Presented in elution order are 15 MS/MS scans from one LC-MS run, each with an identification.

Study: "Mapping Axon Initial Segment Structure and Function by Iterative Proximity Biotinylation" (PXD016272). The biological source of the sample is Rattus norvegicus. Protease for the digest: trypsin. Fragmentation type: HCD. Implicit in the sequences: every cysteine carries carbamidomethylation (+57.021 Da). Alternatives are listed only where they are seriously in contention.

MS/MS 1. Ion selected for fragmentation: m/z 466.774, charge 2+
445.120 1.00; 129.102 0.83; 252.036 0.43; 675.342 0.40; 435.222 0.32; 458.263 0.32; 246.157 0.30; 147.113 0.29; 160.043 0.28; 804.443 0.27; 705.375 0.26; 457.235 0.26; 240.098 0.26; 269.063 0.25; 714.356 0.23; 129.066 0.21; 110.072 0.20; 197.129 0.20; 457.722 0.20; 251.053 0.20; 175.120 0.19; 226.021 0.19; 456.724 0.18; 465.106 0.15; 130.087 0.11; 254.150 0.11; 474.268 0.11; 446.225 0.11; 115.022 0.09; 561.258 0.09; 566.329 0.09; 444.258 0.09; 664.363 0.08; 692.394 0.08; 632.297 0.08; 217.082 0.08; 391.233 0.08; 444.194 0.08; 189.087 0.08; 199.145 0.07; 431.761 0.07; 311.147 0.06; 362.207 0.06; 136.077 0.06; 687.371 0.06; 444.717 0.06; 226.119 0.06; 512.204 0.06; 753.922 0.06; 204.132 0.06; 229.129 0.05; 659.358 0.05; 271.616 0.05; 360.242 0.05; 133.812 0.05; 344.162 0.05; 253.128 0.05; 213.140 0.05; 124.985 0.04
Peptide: KVETIASGK
Match probability: 0.90
Ions assigned: y1 +K at 147.113, y2 +G at 204.132, y4 +AS at 362.207, y7 +ETI at 705.375, y8 +V at 804.443, b4 at 458.263, y1-H2O at 129.102, y1-NH3 at 130.087, y7-H2O at 687.371

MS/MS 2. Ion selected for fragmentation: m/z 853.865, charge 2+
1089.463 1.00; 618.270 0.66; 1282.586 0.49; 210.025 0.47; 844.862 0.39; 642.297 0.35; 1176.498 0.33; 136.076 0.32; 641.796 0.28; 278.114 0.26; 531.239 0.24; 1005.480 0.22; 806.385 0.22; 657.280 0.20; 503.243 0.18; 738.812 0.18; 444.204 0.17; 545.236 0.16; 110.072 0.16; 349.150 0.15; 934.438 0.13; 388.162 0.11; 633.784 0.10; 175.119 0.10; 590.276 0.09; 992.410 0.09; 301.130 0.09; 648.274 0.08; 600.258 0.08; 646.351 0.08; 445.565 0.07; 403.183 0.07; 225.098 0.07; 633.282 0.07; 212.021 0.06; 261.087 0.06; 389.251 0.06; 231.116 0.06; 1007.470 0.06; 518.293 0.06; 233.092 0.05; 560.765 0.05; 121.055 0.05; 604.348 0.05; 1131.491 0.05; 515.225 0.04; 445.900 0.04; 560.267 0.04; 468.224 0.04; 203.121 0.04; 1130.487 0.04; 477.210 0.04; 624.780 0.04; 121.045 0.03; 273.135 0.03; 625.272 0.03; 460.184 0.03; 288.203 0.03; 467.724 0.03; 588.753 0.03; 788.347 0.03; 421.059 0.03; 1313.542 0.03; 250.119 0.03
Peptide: MVYHSPPGSECASER
Match probability: 0.99
Ions assigned: y1 +R at 175.119, y9 at 992.410, y10 +P at 1089.463, y10++ at 545.236, y11 +S at 1176.498, y11++ at 588.753, y12++ +H at 657.280, y13++ +Y at 738.812, y14++ +V at 788.347, b2 +MV at 231.116, b4 +YH at 531.239, b5 +S at 618.270, y12-H2O++ at 648.274, b5-H2O at 600.258, a2 at 203.121, a4 at 503.243, a5 at 590.276, precursor-H2O++ at 844.862, internal HS at 225.098, internal YH-CO at 273.135, internal YH at 301.130, internal YHS at 388.162, imm(H) at 110.072, imm(Y) at 136.076

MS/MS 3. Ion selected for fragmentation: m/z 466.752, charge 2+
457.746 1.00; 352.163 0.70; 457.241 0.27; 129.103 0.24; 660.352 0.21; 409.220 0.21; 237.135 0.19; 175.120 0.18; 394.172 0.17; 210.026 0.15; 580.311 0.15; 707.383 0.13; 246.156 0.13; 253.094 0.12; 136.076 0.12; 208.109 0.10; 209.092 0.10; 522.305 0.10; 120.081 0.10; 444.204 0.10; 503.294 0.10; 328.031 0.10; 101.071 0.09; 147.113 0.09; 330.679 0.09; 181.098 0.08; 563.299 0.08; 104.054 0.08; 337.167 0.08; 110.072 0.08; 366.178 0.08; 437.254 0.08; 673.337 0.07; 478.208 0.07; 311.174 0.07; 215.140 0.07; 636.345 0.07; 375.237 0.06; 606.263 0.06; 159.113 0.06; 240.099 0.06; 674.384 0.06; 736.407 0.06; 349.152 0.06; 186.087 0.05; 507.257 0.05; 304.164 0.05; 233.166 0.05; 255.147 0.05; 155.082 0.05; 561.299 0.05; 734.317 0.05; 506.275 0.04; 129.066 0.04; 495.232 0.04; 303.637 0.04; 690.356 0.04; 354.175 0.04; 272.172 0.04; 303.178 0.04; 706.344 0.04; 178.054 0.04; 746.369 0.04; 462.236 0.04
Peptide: QPANIYAR
Match probability: 0.99
Ions assigned: y1 +R at 175.120, y2 +A at 246.156, y3 +Y at 409.220, y4 +I at 522.305, y5 +N at 636.345, y6 +A at 707.383, y6-NH3 at 690.356, b2-H2O at 208.109, b2-NH3 at 209.092, b4-NH3 at 394.172, b5-H2O at 506.275, b5-NH3 at 507.257, a1 at 101.071, precursor-H2O++ at 457.746, internal ANIY at 462.236, imm(Y) at 136.076

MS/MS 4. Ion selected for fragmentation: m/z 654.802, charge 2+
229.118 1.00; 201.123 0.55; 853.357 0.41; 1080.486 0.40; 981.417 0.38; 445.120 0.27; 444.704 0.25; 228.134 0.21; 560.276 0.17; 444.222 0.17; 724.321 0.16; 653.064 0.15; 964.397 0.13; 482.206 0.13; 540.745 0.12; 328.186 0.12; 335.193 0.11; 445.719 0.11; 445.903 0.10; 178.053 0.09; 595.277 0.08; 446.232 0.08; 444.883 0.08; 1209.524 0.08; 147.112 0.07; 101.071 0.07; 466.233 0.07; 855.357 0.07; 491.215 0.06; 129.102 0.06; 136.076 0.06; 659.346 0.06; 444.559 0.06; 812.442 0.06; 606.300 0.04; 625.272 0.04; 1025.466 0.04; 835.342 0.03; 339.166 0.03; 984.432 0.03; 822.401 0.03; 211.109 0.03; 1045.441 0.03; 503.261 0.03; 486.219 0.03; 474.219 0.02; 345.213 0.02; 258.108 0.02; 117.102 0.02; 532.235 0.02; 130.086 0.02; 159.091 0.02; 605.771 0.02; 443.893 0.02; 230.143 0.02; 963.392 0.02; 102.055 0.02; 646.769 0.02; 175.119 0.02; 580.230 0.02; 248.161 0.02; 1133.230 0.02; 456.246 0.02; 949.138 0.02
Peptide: VEVQEEEMSTK
Match probability: 0.99
Ions assigned: y1 +K at 147.112, y2 +T at 248.161, y3 +S at 335.193, y4 +M at 466.233, y5 +E at 595.277, y6 +E at 724.321, y7 +E at 853.357, y8 +Q at 981.417, y8++ at 491.215, y9 +V at 1080.486, y9++ at 540.745, y10 +E at 1209.524, b2 +VE at 229.118, b3 +V at 328.186, b4 +Q at 456.246, y1-H2O at 129.102, y1-NH3 at 130.086, y7-H2O at 835.342, y8-H2O at 963.392, y8-NH3 at 964.397, y8-H2O++ at 482.206, y9-NH3++ at 532.235, b2-H2O at 211.109, a2 at 201.123, internal VQ at 228.134, internal QE at 258.108, internal EVQE at 486.219, imm(Q) at 101.071, imm(E) at 102.055

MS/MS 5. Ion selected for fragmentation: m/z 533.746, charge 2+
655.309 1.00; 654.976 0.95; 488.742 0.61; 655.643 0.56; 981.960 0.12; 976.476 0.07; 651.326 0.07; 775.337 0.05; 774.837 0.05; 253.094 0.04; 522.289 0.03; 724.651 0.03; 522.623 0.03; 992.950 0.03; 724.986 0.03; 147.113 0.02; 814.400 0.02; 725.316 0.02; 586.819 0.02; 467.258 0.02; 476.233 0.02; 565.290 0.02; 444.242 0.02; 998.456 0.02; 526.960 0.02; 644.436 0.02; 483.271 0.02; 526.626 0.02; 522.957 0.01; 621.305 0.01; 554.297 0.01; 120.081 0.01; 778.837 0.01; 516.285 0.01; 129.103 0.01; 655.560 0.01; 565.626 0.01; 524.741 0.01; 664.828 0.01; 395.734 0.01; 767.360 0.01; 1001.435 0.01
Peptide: DHYLDFEK
Match probability: 0.90
Ions assigned: y1 +K at 147.113, y6 at 814.400, y7++ +H at 476.233, b2 +DH at 253.094, y1-H2O at 129.103, precursor-H2O++ at 524.741, imm(F) at 120.081

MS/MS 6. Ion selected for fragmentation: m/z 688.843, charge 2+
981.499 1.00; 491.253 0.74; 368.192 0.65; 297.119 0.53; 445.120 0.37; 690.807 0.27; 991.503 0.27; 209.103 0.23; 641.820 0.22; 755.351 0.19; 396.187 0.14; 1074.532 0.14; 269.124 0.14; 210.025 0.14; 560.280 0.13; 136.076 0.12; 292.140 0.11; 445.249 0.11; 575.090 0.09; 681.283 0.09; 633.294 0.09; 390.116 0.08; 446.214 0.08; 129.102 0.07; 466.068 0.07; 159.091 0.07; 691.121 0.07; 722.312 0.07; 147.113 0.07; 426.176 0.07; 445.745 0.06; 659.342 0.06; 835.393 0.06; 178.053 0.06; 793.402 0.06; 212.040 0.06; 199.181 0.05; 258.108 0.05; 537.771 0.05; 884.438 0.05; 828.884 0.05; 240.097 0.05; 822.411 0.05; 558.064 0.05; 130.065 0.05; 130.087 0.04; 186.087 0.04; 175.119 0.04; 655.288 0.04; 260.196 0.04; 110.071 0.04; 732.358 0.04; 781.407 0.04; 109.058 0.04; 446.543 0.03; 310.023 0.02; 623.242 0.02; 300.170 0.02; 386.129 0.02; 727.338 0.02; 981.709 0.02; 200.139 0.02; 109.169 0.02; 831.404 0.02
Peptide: [Gln->pyro-Glu]-QGAGVPGDSEHVLK
Match probability: 0.90
Ions assigned: y1 +K at 147.113, y2 +L at 260.196, y8 at 884.438, y9 +P at 981.499, y9++ at 491.253, b3 +[Gln->pyro-Glu]-QGA at 240.097, b4 +G at 297.119, b5 +V at 396.187, y1-H2O at 129.102, y1-NH3 at 130.087, a4 at 269.124, a5 at 368.192, internal GAG at 186.087, internal PGDSEH at 623.242, imm(H) at 110.071

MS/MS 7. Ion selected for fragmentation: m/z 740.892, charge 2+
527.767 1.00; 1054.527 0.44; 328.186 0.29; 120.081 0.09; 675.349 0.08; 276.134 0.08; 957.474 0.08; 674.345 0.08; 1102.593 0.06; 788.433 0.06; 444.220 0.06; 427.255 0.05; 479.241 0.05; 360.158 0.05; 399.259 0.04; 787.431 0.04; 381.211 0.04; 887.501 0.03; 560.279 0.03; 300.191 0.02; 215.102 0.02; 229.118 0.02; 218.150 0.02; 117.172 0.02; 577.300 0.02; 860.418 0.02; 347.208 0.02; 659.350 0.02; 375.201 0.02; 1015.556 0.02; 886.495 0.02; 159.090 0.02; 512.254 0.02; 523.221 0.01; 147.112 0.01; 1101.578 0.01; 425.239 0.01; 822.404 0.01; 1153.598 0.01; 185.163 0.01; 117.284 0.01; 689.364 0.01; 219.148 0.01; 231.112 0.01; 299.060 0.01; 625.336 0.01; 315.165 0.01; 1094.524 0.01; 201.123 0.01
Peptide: VDIVPPGGENAGSLR
Match probability: 0.90
Ions assigned: y9 at 860.418, y10 +P at 957.474, y10++ at 479.241, y11 +P at 1054.527, y11++ at 527.767, y12 +V at 1153.598, y12++ at 577.300, b2 +VD at 215.102, b3 +I at 328.186, b4 +V at 427.255, y13-NH3++ at 625.336, a3 at 300.191, a4 at 399.259, internal SL at 201.123, internal DI at 229.118, internal DIVP at 425.239

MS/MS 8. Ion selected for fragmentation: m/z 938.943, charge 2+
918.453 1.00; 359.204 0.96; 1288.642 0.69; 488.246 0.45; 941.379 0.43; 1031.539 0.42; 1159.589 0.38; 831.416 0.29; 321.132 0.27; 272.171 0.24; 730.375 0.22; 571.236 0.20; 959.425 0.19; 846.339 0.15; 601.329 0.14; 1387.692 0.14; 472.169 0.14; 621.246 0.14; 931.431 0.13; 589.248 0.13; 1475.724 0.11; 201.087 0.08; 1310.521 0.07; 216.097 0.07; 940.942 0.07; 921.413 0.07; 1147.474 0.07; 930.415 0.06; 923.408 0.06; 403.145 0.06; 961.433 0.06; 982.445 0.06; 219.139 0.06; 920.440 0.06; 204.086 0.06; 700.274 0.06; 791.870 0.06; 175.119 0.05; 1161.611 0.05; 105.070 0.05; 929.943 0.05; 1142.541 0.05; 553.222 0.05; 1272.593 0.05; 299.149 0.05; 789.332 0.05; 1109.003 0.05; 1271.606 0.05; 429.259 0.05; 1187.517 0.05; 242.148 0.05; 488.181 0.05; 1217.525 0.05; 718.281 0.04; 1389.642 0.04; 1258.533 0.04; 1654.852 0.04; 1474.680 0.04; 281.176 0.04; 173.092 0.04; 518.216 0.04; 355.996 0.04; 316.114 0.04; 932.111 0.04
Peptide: AEDSSVEQLSTEIEPSR
Match probability: 0.99
Ions assigned: y1 +R at 175.119, y3 +PS at 359.204, y4 +E at 488.246, y5 +I at 601.329, y6 +E at 730.375, y7 +T at 831.416, y8 +S at 918.453, y9 +L at 1031.539, y10 +Q at 1159.589, y11 +E at 1288.642, y12 +V at 1387.692, b2 +AE at 201.087, b3 +D at 316.114, b4 +S at 403.145, b6 +SV at 589.248, b7 +E at 718.281, b8 +Q at 846.339, b9 +L at 959.425, b13 at 1389.642, y11-NH3 at 1271.606, b5-H2O at 472.169, b6-H2O at 571.236, b7-H2O at 700.274, b12-H2O at 1258.533, a2 at 173.092, a9 at 931.431, precursor-H2O++ at 929.943, precursor-NH3++ at 930.415, internal QL at 242.148

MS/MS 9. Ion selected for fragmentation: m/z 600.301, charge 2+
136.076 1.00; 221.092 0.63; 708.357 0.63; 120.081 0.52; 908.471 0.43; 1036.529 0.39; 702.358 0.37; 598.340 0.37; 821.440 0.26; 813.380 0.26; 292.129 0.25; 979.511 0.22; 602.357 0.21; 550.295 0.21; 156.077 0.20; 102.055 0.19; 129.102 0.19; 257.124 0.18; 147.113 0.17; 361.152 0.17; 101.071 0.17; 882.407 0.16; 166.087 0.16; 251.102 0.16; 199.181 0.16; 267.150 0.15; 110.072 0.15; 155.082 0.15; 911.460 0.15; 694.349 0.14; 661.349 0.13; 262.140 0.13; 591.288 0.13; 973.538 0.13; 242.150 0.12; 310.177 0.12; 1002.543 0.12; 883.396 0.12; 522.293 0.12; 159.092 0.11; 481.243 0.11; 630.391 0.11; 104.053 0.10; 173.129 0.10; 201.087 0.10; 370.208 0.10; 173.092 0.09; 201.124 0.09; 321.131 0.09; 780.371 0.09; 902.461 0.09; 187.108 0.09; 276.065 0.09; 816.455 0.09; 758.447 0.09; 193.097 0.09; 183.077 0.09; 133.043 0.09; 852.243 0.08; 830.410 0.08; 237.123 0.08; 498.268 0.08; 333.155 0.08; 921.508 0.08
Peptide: YGASIGEFIDK
Match probability: 0.99
Ions assigned: y1 +K at 147.113, y2 +D at 262.140, y4 +FI at 522.293, y6 +GE at 708.357, y7 +I at 821.440, y8 +S at 908.471, y9 +A at 979.511, y10 +G at 1036.529, b2 +YG at 221.092, b3 +A at 292.129, y1-H2O at 129.102, b4-H2O at 361.152, a2 at 193.097, internal SI-CO at 173.129, internal SI at 201.124, imm(E) at 102.055, imm(F) at 120.081, imm(Y) at 136.076

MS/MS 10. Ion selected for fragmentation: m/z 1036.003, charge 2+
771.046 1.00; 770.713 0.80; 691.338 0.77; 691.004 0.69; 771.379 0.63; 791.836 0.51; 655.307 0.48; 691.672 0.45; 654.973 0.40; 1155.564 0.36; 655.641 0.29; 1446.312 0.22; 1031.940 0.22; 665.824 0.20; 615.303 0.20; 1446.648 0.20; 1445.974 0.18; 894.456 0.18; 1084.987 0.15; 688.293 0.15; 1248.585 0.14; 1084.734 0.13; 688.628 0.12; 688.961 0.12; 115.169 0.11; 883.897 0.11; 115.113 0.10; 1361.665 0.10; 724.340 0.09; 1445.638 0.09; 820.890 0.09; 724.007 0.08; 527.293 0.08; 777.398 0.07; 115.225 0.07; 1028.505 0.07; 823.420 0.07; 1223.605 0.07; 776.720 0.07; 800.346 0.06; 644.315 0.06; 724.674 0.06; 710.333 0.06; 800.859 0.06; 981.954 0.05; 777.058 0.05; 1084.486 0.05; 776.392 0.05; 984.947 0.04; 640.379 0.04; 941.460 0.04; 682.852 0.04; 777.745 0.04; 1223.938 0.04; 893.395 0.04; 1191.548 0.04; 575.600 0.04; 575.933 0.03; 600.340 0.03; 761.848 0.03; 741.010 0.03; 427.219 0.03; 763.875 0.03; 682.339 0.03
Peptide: GPEPETVIGYSGEDLPSAPR
Match probability: 0.90
Ions assigned: y5 at 527.293, y6 +L at 640.379, y9 +GED at 941.460, y10 +S at 1028.505, y11 +Y at 1191.548, y12 +G at 1248.585, y13 +I at 1361.665, y17++ at 894.456, b7 at 710.333, b8 +I at 823.420, a7 at 682.339

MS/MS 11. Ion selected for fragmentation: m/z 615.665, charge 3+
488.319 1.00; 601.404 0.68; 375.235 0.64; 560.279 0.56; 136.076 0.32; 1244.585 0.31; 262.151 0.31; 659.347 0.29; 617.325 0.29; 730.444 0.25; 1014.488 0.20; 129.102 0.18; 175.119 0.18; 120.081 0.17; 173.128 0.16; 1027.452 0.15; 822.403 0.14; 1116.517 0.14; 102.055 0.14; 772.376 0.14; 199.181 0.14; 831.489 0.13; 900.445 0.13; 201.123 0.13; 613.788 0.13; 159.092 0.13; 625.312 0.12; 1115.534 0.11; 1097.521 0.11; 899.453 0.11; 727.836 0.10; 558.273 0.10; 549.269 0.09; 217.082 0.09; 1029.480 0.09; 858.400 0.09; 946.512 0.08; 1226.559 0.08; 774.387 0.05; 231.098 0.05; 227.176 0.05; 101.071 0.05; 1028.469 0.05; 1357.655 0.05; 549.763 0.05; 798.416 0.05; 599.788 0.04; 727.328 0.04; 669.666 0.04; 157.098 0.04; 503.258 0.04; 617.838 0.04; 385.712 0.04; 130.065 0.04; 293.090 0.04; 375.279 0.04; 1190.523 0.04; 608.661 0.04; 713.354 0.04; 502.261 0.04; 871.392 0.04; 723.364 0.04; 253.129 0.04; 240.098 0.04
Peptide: GVILHDYTDTELLLSR
Match probability: 0.99
Ions assigned: y1 +R at 175.119, y2 +S at 262.151, y3 +L at 375.235, y4 +L at 488.319, y5 +L at 601.404, y6 +E at 730.444, y7 +T at 831.489, y8 +D at 946.512, b2 +GV at 157.098, b7 at 798.416, b8 +T at 899.453, b9 +D at 1014.488, b10 +T at 1115.534, b10++ at 558.273, b11 +E at 1244.585, b12 +L at 1357.655, b10-H2O at 1097.521, b10-H2O++ at 549.269, b11-H2O at 1226.559, b11-H2O++ at 613.788, a2 at 129.102, internal LS-CO at 173.128, internal IL-CO at 199.181, internal LS at 201.123, internal TD at 217.082, internal IL at 227.176, internal TE at 231.098, imm(E) at 102.055, imm(Y) at 136.076

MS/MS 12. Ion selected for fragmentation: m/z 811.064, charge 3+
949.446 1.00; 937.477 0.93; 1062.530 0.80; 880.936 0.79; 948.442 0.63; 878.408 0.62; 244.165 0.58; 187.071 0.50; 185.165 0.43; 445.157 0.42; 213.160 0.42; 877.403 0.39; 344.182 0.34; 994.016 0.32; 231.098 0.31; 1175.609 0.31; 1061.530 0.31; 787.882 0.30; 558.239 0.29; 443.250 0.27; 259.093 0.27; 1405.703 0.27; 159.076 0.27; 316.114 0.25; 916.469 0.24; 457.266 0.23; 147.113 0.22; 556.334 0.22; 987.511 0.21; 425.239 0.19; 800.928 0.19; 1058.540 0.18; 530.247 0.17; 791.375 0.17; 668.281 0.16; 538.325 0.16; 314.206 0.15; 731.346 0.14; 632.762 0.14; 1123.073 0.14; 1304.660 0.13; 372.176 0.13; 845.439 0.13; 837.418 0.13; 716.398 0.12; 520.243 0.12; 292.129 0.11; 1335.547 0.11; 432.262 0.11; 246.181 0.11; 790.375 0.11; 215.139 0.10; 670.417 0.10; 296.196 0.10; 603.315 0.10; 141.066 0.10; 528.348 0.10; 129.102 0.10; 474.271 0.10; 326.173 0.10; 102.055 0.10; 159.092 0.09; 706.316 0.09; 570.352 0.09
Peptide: GEEEIISVLDYSHCSLQQVPK
Match probability: 0.99
Ions assigned: y1 +K at 147.113, y2 +P at 244.165, y12++ at 731.346, y13++ +L at 787.882, y14++ +V at 837.418, y15++ +S at 880.936, y16++ +I at 937.477, y17++ +I at 994.016, y18++ +E at 1058.540, b2 +GE at 187.071, b3 +E at 316.114, b4 +E at 445.157, b5 +I at 558.239, y1-H2O at 129.102, a2 at 159.076, a5 at 530.247, internal IIS-H2O at 296.196, internal IIS at 314.206, internal EEI at 372.176, internal EIIS at 443.250, imm(E) at 102.055

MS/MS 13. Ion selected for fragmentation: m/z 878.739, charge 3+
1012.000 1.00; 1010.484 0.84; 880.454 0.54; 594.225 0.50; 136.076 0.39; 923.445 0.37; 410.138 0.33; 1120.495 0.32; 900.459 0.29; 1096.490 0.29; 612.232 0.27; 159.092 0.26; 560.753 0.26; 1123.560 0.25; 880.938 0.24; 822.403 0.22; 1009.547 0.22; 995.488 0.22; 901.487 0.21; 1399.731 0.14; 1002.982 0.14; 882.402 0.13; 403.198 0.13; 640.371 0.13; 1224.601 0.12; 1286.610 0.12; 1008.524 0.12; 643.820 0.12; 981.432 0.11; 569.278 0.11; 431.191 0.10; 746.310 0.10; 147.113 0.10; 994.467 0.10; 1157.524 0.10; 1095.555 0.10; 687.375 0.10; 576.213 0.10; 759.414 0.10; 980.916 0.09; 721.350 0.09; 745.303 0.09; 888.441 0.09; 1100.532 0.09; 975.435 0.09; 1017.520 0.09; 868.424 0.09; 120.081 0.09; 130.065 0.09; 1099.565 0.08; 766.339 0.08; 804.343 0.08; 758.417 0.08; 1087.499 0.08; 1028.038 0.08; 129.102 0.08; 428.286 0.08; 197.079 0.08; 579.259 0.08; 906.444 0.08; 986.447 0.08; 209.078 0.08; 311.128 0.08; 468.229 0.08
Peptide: DFM[Oxidation]TTPPCITTETISTTMENSLK
Match probability: 0.90
Ions assigned: y1 +K at 147.113, y6 at 721.350, y7 +T at 822.403, y8 +T at 923.445, y9 +S at 1010.484, y10 +I at 1123.560, y11 +T at 1224.601, y18++ at 1012.000, b3 +DFM[Oxidation] at 410.138, b5 +TT at 612.232, y1-H2O at 129.102, y7-NH3++ at 403.198, y18-H2O++ at 1002.982, b5-H2O at 594.225, internal PPCI at 468.229, internal PPCIT at 569.278, imm(F) at 120.081

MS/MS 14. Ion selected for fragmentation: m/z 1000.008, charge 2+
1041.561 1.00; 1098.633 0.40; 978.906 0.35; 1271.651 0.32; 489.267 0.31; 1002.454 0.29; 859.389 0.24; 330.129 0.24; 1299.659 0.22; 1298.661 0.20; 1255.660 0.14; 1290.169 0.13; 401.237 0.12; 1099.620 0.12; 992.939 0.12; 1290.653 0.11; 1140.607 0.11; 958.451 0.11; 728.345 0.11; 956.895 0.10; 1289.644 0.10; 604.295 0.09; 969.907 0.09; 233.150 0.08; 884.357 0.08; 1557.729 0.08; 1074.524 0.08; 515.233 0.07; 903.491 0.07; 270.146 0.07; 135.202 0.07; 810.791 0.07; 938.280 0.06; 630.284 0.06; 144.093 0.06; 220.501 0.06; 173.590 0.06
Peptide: DDVIGEVMVPLAGVDPSTGK
Match probability: 0.90
Ions assigned: y5 at 489.267, y6 +D at 604.295, y11 at 1041.561, y12 +V at 1140.607, y13 +M at 1271.651, b3 +DDV at 330.129, b7 at 728.345, b8 +M at 859.389, b9 +V at 958.451

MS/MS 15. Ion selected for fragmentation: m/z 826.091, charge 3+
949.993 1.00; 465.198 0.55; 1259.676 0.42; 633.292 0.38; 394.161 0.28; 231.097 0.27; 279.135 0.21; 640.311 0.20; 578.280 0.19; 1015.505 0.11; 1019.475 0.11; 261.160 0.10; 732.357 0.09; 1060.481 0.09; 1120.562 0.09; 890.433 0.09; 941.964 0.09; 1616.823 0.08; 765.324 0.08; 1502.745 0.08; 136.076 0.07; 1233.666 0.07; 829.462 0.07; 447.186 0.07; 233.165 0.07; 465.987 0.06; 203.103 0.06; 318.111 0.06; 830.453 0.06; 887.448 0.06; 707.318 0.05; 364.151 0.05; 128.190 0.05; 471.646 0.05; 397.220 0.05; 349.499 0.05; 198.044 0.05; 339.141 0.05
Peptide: TEYAIPWLNEPSFVFADVIHK
Match probability: 0.90
Ions assigned: y7 at 829.462, y11 at 1259.676, y16++ at 949.993, b2 +TE at 231.097, b3 +Y at 394.161, b4 +A at 465.198, b5 +I at 578.280, b4-H2O at 447.186, a2 at 203.103, internal EYA at 364.151, internal IPW at 397.220, internal PWLNE at 640.311, imm(Y) at 136.076